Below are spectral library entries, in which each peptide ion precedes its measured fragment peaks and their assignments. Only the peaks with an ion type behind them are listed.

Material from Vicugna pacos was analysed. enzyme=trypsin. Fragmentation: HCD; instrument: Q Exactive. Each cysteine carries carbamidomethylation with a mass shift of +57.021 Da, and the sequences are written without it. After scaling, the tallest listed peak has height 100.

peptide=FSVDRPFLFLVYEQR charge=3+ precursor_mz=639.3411
m=136.0754 i=98 immonium Y, m=158.0921 i=31 y1-NH3, m=175.1186 i=100 y1, m=185.1647 i=18 int LV-CO, m=207.1124 i=31 a2, m=213.1590 i=11 int LV, m=217.1325 i=14 int PF-CO, m=233.1638 i=20 int FL-CO,
m=235.1066 i=16 b2, m=245.1280 i=13 int PF, m=261.1585 i=15 int FL, m=272.1344 i=29 int DR, m=286.1499 i=25 y2-NH3, m=303.1768 i=73 y2, m=432.2196 i=19 y3, m=595.2818 i=77 y4,
m=605.3022 i=16 b5, m=694.3500 i=69 y5, m=734.4071 i=12 y11(2+), m=807.4338 i=34 y6, m=849.4254 i=19 b7, m=934.5117 i=40 a8, m=954.4999 i=18 y7, m=962.5094 i=36 b8,
m=1081.5792 i=31 a9, m=1109.5795 i=26 b9, m=1311.6992 i=11 y10
ID confidence: almost certain

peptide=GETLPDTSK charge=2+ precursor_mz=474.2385
m=70.0656 i=55 immonium P, m=74.0605 i=28 immonium T, m=84.0447 i=34 immonium E-H2O, m=84.0811 i=24 immonium K-NH3, m=86.0968 i=62 immonium L/I, m=102.0551 i=44 immonium E, m=129.1021 i=29 y1-H2O, m=130.0862 i=14 y1-NH3,
m=147.1126 i=27 y1, m=159.0761 i=100 a2, m=169.0606 i=4 b2-H2O, m=171.0767 i=4 int TS-H2O, m=185.0918 i=10 int PD-CO, m=187.0710 i=94 b2, m=187.1438 i=54 int TL-CO, m=189.0873 i=5 int TS,
m=197.1280 i=9 int TL-H2O, m=213.0866 i=54 int PD, m=215.1386 i=8 int TL, m=216.1336 i=9 y2-H2O, m=217.0819 i=6 int DT, m=234.1442 i=26 y2, m=270.1080 i=49 b3-H2O, m=274.1389 i=12 y5(2+),
m=288.1183 i=24 b3, m=296.1231 i=8 int PDT-H2O, m=314.1338 i=26 int PDT, m=317.1811 i=6 y3-H2O, m=335.1918 i=55 y3, m=401.1652 i=10 int PDTS, m=432.2080 i=5 y4-H2O, m=450.2195 i=15 y4,
m=529.2610 i=15 y5-H2O, m=547.2713 i=89 y5, m=660.3561 i=5 y6
ID confidence: almost certain